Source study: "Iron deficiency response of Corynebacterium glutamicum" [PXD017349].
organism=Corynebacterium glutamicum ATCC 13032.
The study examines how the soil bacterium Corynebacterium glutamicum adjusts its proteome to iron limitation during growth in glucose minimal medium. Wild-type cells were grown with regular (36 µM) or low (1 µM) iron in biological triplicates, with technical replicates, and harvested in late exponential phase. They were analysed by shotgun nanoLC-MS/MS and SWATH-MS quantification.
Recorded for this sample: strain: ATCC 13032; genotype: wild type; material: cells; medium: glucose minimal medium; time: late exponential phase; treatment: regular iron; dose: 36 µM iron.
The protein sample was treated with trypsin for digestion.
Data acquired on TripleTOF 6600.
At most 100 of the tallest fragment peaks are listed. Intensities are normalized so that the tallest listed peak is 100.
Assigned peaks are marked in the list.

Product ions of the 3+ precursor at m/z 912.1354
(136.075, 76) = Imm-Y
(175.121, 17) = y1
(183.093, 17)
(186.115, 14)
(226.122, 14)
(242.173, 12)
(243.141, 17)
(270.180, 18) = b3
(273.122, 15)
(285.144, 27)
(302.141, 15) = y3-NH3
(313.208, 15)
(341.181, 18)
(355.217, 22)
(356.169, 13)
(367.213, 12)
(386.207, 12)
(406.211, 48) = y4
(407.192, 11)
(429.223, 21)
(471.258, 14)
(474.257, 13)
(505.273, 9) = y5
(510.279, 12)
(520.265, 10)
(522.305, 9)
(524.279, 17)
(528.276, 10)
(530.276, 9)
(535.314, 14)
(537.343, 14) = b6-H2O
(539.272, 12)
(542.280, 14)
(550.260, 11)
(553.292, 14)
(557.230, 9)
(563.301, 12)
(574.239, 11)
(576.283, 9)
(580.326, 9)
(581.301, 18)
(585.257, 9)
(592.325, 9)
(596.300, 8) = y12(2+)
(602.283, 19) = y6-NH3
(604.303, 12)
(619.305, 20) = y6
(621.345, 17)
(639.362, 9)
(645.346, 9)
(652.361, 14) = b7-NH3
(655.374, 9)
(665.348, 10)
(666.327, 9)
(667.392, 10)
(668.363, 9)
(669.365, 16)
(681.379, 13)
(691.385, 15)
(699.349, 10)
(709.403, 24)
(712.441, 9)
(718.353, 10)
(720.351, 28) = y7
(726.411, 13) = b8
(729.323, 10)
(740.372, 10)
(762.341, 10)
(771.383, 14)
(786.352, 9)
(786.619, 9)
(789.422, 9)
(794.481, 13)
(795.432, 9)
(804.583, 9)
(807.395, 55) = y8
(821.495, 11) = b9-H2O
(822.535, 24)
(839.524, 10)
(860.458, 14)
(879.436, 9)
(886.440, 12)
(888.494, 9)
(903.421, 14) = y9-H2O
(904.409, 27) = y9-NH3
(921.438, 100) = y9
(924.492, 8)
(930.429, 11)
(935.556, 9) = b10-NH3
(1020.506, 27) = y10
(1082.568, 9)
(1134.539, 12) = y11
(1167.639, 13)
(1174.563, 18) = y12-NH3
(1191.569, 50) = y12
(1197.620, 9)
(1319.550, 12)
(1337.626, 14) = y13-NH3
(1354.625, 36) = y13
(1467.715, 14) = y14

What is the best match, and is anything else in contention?
#1 VGLIATNGLIEADIYGNVNSTNVSGSR, probability 99%

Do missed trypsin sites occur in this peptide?
Zero.